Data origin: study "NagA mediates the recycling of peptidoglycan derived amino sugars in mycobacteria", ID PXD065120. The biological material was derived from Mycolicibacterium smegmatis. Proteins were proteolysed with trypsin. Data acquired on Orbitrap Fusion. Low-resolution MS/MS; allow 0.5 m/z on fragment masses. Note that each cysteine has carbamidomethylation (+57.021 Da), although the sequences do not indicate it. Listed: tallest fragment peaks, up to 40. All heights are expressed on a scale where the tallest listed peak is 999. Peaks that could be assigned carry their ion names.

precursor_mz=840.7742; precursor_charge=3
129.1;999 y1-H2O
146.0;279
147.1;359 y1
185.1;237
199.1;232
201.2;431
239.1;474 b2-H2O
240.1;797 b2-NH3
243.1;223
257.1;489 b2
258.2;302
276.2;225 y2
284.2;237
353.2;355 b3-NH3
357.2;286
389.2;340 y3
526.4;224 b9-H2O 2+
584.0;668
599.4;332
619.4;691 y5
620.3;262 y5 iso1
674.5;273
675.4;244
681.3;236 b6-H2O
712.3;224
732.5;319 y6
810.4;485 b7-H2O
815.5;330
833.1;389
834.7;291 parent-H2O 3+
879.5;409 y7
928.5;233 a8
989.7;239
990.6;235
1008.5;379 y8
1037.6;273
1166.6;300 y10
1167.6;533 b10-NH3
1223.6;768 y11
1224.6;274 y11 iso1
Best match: QQLSELEKLDIGSAEFITELEK (90%)
Modified residues: none
Elemental formula: C111H182N26O40
Error: +0.0 ppm
Backbone bonds with an ion: 10 of 21
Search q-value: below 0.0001
Residues the ladder does not order: L3-I11, S13-A14, T18-E19